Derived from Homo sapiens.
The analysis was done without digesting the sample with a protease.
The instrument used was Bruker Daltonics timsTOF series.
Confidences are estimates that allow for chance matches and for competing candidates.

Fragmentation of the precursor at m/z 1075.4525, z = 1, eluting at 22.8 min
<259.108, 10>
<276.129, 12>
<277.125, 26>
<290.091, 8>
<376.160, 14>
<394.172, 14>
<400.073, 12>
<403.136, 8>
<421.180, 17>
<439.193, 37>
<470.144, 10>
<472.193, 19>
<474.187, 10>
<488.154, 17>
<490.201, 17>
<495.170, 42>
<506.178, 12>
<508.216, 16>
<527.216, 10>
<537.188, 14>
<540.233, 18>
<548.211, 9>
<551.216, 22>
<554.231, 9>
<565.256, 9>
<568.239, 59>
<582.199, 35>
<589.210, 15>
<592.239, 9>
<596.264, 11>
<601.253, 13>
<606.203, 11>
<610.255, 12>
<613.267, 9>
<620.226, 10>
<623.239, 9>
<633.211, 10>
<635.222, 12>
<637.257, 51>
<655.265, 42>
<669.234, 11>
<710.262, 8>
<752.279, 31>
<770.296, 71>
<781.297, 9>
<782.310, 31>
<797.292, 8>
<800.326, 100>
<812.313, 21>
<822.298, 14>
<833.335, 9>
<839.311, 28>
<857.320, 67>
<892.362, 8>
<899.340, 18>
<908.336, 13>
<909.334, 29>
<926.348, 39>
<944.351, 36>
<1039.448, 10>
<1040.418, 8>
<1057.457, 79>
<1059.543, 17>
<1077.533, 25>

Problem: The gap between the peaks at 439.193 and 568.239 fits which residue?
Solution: The gap comes to 129.046. The residue that fits is glutamate (E), residue mass 129.043.

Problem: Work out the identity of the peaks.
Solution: 421.18 -> y4, 508.22 -> y5, 637.26 -> y6, 800.33 -> y7, 276.13 -> b2, 439.19 -> b3, 568.24 -> b4, 655.27 -> b5, 770.30 -> b6, 857.32 -> b7, 944.35 -> b8, 490.20 -> y5-18, 782.31 -> y7-18, 551.22 -> b4-17, 752.28 -> b6-18, 839.31 -> b7-18, 926.35 -> b8-18, 540.23 -> a4, 1057.46 -> p-18, 290.09 -> int SDS, 495.17 -> int YESD

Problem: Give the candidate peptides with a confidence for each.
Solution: FQYESDSSL (99%)